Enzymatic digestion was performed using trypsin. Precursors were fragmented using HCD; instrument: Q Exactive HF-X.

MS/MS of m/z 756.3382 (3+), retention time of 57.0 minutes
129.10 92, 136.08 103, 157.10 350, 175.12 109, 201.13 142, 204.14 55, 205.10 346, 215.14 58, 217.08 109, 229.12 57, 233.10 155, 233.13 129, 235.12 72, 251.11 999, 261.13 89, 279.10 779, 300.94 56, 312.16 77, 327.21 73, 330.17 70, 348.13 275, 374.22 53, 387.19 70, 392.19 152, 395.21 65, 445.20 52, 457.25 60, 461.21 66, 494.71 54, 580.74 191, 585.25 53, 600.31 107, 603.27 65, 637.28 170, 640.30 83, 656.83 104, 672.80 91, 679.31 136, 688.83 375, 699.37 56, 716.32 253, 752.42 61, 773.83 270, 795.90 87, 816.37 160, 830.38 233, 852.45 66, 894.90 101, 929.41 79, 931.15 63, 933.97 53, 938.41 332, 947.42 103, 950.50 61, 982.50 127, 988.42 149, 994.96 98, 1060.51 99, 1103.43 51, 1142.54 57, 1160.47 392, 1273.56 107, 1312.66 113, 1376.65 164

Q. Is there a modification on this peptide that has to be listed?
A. No.

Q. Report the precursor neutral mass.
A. The expression (m/z − 1.00728) × 3 evaluates to 2265.993 Da.

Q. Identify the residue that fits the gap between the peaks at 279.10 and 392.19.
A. With a residue mass of 113.08, leucine or isoleucine (L/I) matches the gap of 113.09.

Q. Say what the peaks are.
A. y1 +R = 175.12, y6 = 679.31, y7 +H = 816.37, y9 +GD = 988.42, y9²⁺ = 494.71, y11 +GD = 1160.47, y11²⁺ = 580.74, y12 +I = 1273.56, y12²⁺ = 637.28, y13²⁺ +A = 672.80, y14²⁺ +S = 716.32, y15²⁺ +D = 773.83, y16²⁺ +L = 830.38, y17²⁺ +E = 894.90, y18²⁺ +S = 938.41, y19²⁺ +L = 994.96, b2 +DY = 279.10, b3 +L = 392.19, y18-H2O²⁺ = 929.41, b4-H2O = 461.21, a2 = 251.11, internal LS = 201.13, internal SE = 217.08, internal LD = 229.12, internal LSE-H2O = 312.16, internal LSE = 330.17, internal LDSA = 387.19, internal SELD = 445.20, immonium Y = 136.08

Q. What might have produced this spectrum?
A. DYLSELDSAIGDGDHGMNMAR
How sure: 0.99

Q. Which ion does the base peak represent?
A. The peak at m/z 251.11 is a2: the first 2 residues (DY), charge 1+, minus CO.

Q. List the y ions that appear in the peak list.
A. y1, y6, y7, y9, y11, y12, y13, y14, y15, y16, y17, y18 and y19.

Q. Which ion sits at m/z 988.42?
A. m/z 988.42 corresponds to y9, i.e. the last 9 residues (GDHGMNMAR), charge 1+.